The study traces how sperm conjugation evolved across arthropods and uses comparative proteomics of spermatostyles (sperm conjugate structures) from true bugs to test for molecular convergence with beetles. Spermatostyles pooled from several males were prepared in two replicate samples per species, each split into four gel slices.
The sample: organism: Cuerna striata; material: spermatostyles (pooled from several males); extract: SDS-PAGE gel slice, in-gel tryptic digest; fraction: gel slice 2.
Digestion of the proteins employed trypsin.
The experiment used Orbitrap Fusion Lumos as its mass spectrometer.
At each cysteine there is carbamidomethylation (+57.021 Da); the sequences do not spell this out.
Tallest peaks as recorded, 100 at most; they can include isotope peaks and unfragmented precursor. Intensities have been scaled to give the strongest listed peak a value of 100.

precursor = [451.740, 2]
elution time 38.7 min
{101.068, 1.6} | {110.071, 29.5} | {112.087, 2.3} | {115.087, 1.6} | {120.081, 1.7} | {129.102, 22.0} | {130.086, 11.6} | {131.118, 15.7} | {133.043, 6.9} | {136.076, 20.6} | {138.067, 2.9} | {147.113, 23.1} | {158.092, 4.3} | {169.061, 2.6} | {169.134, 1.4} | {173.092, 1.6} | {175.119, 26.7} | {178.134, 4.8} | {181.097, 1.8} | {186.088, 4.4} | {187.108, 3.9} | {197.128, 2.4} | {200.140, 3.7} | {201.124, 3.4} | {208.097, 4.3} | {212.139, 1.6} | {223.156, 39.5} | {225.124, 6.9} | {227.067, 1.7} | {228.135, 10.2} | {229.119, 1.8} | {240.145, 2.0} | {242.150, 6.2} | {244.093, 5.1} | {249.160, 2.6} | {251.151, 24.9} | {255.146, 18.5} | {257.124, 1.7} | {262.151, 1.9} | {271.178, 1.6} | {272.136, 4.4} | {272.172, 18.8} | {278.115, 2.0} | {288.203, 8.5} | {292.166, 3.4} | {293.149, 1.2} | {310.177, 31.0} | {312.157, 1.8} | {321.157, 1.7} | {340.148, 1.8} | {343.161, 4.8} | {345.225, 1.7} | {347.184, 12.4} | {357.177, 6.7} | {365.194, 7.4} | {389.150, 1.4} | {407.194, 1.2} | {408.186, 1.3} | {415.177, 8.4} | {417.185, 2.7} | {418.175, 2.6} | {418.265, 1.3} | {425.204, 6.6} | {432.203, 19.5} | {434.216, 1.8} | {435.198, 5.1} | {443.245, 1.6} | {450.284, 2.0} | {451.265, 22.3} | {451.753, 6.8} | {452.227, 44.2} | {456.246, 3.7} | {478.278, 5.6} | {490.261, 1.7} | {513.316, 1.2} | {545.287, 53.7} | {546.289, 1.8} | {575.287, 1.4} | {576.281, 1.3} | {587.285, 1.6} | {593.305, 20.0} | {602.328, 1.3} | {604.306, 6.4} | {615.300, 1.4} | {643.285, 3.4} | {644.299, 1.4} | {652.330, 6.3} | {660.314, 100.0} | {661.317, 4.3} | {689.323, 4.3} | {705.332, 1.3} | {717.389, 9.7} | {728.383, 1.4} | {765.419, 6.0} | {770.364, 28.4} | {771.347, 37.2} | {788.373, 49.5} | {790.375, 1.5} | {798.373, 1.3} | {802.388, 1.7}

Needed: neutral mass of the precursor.
By the relation M = (m/z − 1.00728) × 2, M is 901.465 Da.

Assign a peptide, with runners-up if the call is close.
HINIDYK
Confidence: high, 99%

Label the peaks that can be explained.
y1 +K 147.113, y2 +Y 310.177, y3 +D 425.204, y5 +NI 652.330, y6 +I 765.419, b2 +HI 251.151, b3 +N 365.194, b4 +I 478.278, b5 +D 593.305, y1-H2O 129.102, y1-NH3 130.086, y2-H2O 292.166, y2-NH3 293.149, y3-H2O 407.194, b3-H2O 347.184, b5-NH3 576.281, a2 223.156, a4 450.284, internal NID 343.161, internal INID 456.246, immonium H 110.071, immonium Y 136.076
Probably co-isolated: IQDICPR/2 at m/z 451.23, with y1 175.119, b2 242.150, y2 272.172, b3 357.177, y3 432.203, y4 545.287, y5 660.314, y6 788.373